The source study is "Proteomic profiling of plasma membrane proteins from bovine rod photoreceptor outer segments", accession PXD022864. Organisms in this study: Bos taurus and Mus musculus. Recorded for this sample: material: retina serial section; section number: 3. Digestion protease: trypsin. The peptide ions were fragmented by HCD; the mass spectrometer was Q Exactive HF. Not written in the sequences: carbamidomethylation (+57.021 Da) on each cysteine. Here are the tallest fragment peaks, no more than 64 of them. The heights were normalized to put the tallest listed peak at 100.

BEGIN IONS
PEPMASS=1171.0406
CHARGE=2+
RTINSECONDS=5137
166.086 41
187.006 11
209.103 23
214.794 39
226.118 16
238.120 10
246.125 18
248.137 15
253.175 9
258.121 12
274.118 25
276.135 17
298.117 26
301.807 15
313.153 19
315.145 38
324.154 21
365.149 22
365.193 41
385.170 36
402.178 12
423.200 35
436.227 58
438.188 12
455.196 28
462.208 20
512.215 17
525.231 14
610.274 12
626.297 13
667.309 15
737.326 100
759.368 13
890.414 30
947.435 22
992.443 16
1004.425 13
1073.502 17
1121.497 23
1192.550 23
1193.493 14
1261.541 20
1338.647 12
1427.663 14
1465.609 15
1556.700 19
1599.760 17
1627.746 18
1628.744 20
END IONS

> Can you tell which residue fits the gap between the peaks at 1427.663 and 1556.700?
The difference is 129.037, which corresponds to glutamate (E), residue mass 129.043.

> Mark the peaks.
y1 +F = 166.086; y2 +F = 313.153; y20(2+) = 1121.497; b3 +VQH = 365.193; b4 +A = 436.227; b7 +PPE = 759.368; b8 +M = 890.414; b9 +G = 947.435; b14 = 1427.663; b15 +E = 1556.700; b16 +A = 1627.746; y3-H2O = 423.200; b12-H2O(2+) = 626.297; a16 = 1599.760; internal-PPE = 324.154; internal-PSAE = 385.170; internal-SWQ = 402.178; internal-PPEM = 455.196; internal-WQF = 462.208; internal-PPEMG = 512.215; b16 iso1 = 1628.744

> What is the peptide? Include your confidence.
VQHAPPEMGPQPSAEASWQFF
Estimated confidence: confident
Other contenders: none